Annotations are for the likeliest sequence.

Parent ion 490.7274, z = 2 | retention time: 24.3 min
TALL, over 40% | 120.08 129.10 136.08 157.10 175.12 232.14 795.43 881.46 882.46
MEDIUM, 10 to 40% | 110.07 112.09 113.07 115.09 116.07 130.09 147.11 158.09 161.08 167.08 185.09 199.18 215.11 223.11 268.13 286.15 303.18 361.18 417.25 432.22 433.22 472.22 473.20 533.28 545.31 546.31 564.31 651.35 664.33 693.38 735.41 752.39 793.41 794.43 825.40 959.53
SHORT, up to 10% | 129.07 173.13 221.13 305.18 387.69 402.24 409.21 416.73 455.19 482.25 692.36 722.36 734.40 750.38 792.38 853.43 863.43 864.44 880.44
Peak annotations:
112.09,Imm-R-NH3
158.09,y1-NH3
161.08,a2
175.12,y1
286.15,y2-NH3
303.18,y2
402.24,y3
533.28,y4
664.33,y5
792.38,y6
Best candidate: GMQMMVQR
Posterior probability: 0.99
Modifications: none
Chemical formula: C38H69N13O11S3
Bond coverage: 6 of 7
Measured neutral mass: 979.440 Da
Order not shown by the fragments: G1-M2

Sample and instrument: Protease for the digest: trypsin. Fragmented by HCD.